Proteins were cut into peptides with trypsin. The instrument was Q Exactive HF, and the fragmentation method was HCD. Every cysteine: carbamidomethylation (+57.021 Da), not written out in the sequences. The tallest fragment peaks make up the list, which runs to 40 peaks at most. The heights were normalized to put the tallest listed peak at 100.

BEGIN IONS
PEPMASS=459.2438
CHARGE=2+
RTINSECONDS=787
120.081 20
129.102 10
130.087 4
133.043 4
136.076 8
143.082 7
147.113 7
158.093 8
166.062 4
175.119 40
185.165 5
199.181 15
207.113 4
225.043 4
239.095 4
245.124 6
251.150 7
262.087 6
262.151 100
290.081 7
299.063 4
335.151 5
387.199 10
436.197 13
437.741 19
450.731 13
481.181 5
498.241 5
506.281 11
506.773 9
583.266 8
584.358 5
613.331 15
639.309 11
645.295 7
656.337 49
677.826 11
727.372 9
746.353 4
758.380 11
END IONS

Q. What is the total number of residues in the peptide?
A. 7 residues.

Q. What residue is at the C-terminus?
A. That is arginine (R).

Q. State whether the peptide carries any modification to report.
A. Yes (carbamylation on the N-terminus).

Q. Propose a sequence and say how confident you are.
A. [+43.0058]-VLREDSR (prob. 0.85) or something else (prob. 0.15)

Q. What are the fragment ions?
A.
143.08  b1
158.09  y1-NH3
175.12  y1
245.12  y2-NH3
262.15  y2
450.73  parent-NH3 2+
639.31  b5-NH3
645.30  y5-NH3
656.34  b5
758.38  y6-NH3

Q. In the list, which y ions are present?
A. y1 and y2.

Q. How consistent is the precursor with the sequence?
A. From the calculated m/z, 459.2436, an error of +0.4 ppm follows.

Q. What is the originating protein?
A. Complement C4-A (C4A, P0C0L4), residues 1631 to 1637; the same sequence is also encoded elsewhere (other genes: 1).